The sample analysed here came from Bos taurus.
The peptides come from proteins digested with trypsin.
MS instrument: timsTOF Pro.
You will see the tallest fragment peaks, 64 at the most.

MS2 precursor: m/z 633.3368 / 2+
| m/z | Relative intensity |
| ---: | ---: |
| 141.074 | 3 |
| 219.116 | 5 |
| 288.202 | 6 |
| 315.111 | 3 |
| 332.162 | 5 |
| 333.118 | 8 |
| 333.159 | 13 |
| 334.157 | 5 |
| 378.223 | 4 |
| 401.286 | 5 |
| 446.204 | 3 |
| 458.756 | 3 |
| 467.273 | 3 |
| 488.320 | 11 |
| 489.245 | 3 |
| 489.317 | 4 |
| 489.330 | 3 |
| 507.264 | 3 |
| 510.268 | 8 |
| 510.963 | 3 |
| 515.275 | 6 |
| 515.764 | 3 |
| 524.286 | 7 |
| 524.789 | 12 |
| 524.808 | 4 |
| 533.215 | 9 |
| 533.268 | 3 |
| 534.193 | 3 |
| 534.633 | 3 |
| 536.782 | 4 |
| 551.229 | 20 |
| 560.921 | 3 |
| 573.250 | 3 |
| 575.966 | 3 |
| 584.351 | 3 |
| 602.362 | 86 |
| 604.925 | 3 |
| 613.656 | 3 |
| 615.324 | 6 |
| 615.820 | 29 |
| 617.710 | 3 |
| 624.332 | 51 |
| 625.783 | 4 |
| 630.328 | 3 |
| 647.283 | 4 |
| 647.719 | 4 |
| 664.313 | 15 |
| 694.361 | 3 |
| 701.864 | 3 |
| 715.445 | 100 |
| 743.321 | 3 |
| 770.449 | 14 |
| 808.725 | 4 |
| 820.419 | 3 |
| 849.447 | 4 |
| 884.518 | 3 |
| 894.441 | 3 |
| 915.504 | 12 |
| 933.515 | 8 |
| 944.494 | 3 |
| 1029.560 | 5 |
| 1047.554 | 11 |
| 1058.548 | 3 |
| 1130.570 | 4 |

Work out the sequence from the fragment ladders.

The precursor m/z of 633.3368 at charge 2+ translates to a neutral mass of 1264.659 Da.

y series | from C-terminus | start H2O + H+ (19.018):
y2 288.202: +269.184 = a gap consistent with L/I + R
y3 401.286: +113.084 = L/I
y4 488.320: +87.034 = S
y5 602.362: +114.042 = N
y6 715.445: +113.083 = L/I
y(n) 933.515: +218.070 = a gap consistent with A + M(+15.99), or M + S
y(n) 1047.554: +114.039 = N
Gap from the last y ion to MH+: 218.11 = a gap consistent with A + F

With a proton (1.007) as the starting point, the b ladder from the N-terminus reads:
b2 219.116: +218.109 = a gap consistent with A + F
b3 333.159: +114.043 = N
b(n) 551.229: +218.070 = a gap consistent with A + M(+15.99), or M + S
b(n) 664.313: +113.084 = L/I

Sequence with mass gaps: {218.109}N{218.070}LNSL{269.184}. Each L may be isoleucine.

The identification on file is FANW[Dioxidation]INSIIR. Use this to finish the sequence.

The gap of 218.109 is FA, calculated 218.106.
The gap of 218.070 is W[Dioxidation], calculated 218.069.
The gap of 269.184 is IR, calculated 269.185.
The whole peptide comes to 1264.656 Da, against 1264.659 measured.

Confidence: highly likely, 90%
Peak annotations: 715.445 = y6, 602.362 = y5, 624.332 = prec-H2O++, 551.229 = b4, 664.313 = b5, 333.159 = b3, 915.504 = y7-H2O, 1047.554 = y8, 488.320 = y4, 533.215 = b4-H2O, 333.118 = internal NW[Dioxidation], 933.515 = y7, 524.286 = y8++, 515.275 = y8-H2O++, 288.202 = y2, 219.116 = b2, 401.286 = y3, 1029.560 = y8-H2O, 332.162 = internal W[Dioxidation]I, 647.283 = b5-NH3, 458.756 = y7-NH3++, 584.351 = y5-H2O, 446.204 = internal NW[Dioxidation]I, 534.193 = b4-NH3, 515.764 = y8-NH3++